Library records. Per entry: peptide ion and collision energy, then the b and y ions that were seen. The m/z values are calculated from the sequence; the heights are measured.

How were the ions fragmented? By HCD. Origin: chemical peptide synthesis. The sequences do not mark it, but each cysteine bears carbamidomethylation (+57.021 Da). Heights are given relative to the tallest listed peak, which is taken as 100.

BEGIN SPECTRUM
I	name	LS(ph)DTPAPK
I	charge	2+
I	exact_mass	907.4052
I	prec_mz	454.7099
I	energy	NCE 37
m/z;intensité;attribution
147.113;10;y1
206.631;1;y4(2+)
244.166;100;y2
281.090;1;b2
315.203;8;y3
412.255;36;y4
513.303;21;y5
628.330;4;y6
795.328;1;y7
END SPECTRUM

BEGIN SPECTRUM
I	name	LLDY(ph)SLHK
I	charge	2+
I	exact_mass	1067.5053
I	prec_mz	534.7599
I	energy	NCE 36
m/z;intensité;attribution
147.113;10;y1
227.175;15;b2
284.172;44;y2
342.202;4;b3
364.162;2;y5(2+)
397.256;7;y3
421.676;5;y6(2+)
478.218;14;y7(2+)
484.288;11;y4
672.264;2;b5
727.317;26;y5
842.344;100;y6
955.428;35;y7
END SPECTRUM

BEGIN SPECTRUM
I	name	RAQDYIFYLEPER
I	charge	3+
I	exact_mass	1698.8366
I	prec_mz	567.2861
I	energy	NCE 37
m/z;intensité;attribution
175.119;31;y1
201.111;3;y3(2+)
228.146;2;b2
304.162;4;y2
356.204;5;b3
401.214;83;y3
471.231;100;b4
530.257;44;y4
634.294;84;b5
643.341;72;y5
747.378;65;b6
806.404;51;y6
894.447;45;b7
953.473;40;y7
1057.510;12;b8
1066.557;1;y8
END SPECTRUM

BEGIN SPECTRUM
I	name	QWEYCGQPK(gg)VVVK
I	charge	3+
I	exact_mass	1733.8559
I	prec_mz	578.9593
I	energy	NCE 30
m/z;intensité;attribution
147.113;22;y1
173.128;2;y3(2+)
246.181;9;y2
315.145;5;b2
345.250;5;y3
392.258;46;y6(2+)
444.188;5;b3
444.318;8;y4
564.813;13;y9(2+)
607.251;6;b4
646.345;10;y10(2+)
686.456;6;y5
710.866;3;y11(2+)
767.282;3;b5
783.509;100;y6
824.303;3;b6
911.567;2;y7
968.589;10;y8
1128.619;2;y9
END SPECTRUM

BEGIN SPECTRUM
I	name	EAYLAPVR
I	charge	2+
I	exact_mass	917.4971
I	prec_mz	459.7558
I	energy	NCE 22
m/z;intensité;attribution
175.119;3;y1
201.087;17;b2
278.184;3;y5(2+)
359.716;18;y6(2+)
364.150;14;b3
371.240;83;y3
442.277;100;y4
477.234;3;b4
548.271;2;b5
555.361;48;y5
718.425;31;y6
789.462;2;y7
END SPECTRUM

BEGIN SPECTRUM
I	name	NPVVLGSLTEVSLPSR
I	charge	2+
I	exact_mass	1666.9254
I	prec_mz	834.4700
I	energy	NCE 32
m/z;intensité;attribution
175.119;5;y1
212.103;27;b2
311.171;71;b3
359.204;23;y3
410.240;41;b4
472.288;7;y4
523.324;9;b5
559.320;13;y5
580.345;3;b6
658.388;13;y6
667.377;2;b7
787.431;10;y7
888.479;25;y8
1001.563;14;y9
1088.595;24;y10
1145.616;100;y11
1258.700;86;y12
1357.769;54;y13
1456.837;7;y14
END SPECTRUM

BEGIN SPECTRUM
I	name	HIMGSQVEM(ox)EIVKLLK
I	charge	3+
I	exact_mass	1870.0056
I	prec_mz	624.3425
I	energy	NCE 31
m/z;intensité;attribution
147.113;52;y1
251.150;67;b2
260.197;30;y2
327.655;9;b6(2+)
373.281;21;y3
377.189;15;b7(2+)
382.191;9;b3
439.212;9;b4
441.711;12;b8(2+)
495.307;27;y8(2+)
501.376;27;y4
515.228;12;b9(2+)
526.244;15;b5
559.828;15;y9(2+)
579.750;12;b10(2+)
600.444;39;y5
609.362;12;y10(2+)
636.292;27;b11(2+)
654.303;100;b6
713.528;30;y6
716.908;3;y12(2+)
745.418;24;y13(2+)
749.873;9;b13(2+)
753.371;61;b7
806.415;24;b14(2+)
810.939;91;y14(2+)
842.571;33;y7
862.957;3;b15(2+)
867.481;24;y15(2+)
882.414;33;b8
989.606;33;y8
1029.449;3;b9
1118.649;30;y9
1158.492;18;b10
1217.717;9;y10
1271.576;6;b11
1370.644;3;b12
END SPECTRUM

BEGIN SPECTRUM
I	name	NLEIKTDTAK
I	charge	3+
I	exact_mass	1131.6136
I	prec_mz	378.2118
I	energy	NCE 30
m/z;intensité;attribution
147.113;43;y1
218.150;24;y2
299.682;2;b5(2+)
319.198;48;y3
332.187;7;y6(2+)
388.729;9;y7(2+)
434.225;31;y4
453.251;3;y8(2+)
509.793;6;y9(2+)
535.272;100;y5
663.367;16;y6
776.451;10;y7
905.494;3;y8
END SPECTRUM

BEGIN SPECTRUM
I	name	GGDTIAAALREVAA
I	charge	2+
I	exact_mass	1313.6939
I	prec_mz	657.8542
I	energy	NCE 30
m/z;intensité;attribution
161.092;11;y2
230.077;9;b3
331.125;29;b4
444.209;16;b5
515.246;7;b6
528.278;6;b11(2+)
545.304;11;y5
586.283;5;b7
658.388;54;y6
729.425;27;y7
800.462;46;y8
871.500;100;y9
984.584;14;y10
1055.548;13;b11
1154.616;13;b12
END SPECTRUM

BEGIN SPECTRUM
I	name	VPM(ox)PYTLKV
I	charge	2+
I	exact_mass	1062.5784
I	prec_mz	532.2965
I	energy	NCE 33
m/z;intensité;attribution
118.086;11;y1
197.128;15;b2
246.181;41;y2
344.164;18;b3
359.265;7;y3
360.718;4;y6(2+)
434.236;4;y7(2+)
441.217;6;b4
460.313;10;y4
473.757;6;b8(2+)
482.762;100;y8(2+)
604.280;7;b5
623.376;5;y5
705.328;9;b6
720.429;92;y6
818.412;8;b7
867.464;20;y7
964.517;14;y8
END SPECTRUM

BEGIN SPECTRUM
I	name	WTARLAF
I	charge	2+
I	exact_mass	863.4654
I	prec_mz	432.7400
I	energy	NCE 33
m/z;intensité;attribution
166.086;29;y1
237.123;5;y2
506.309;4;y4
515.273;5;b4
577.346;58;y5
628.357;3;b5
678.393;100;y6
699.394;5;b6
END SPECTRUM